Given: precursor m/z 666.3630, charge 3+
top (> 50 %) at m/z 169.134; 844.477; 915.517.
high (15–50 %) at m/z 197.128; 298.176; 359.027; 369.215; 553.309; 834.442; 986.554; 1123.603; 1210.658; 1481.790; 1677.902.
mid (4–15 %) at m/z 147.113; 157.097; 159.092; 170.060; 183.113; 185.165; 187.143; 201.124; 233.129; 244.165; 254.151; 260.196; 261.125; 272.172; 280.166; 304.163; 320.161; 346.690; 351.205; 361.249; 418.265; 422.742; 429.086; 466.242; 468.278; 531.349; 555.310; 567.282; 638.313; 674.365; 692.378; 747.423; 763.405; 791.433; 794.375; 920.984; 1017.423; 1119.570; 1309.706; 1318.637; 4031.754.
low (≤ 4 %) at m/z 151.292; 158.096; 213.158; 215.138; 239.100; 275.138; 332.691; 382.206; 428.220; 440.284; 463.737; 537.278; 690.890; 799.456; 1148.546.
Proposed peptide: GVYPVTAVSHAAPSEIGTLK (very high)
Modifications: none
Chemical formula: C90H145N23O28
Monoisotopic mass: 1996.0629 Da
Mass error: +2.1 ppm
Intensity explained: 72%
Protein: MoaB/Mog domain-containing protein (BJF96_g2469, A0A2J8F088)
Organism: Verticillium dahliae
Residues whose order the peaks leave open: G1-V2, P4-V5, S14-E15
Interpreted peaks: 147.11: y1; 260.20: y2; 361.25: y3; 418.27: y4; 531.35: y5; 747.42: y7; 844.48: y8; 422.74: y8++; 915.52: y9; 986.55: y10; 1123.60: y11; 1210.66: y12; 1309.71: y13; 690.89: y14++; 1481.79: y15; 1677.90: y17; 920.98: y18++; 157.10: b2; 320.16: b3; 201.12: y4-NH3++; 553.31: y11-H2O++; 169.13: PV-CO internal; 187.14: TL-CO internal; 197.13: PV internal; 215.14: TL internal; 233.13: YP-CO internal; 261.13: YP internal; 280.17: PVT-H2O internal; 298.18: PVT internal; 369.22: PVTA internal; 468.28: PVTAV internal; 555.31: PVTAVS internal

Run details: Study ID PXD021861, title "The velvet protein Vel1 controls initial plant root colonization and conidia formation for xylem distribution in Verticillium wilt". The sample was obtained from Verticillium dahliae JR2. Recorded for this sample: strain: JR2; material: mycelium; medium: potato dextrose medium; time: 72 h growth; extract: GFP-Trap affinity pull-down. Proteins were cut into peptides with trypsin. Spectra were acquired on Q Exactive HF. Peaks come from MaxQuant's processed lists, in which most multiply charged fragments are given as 1+.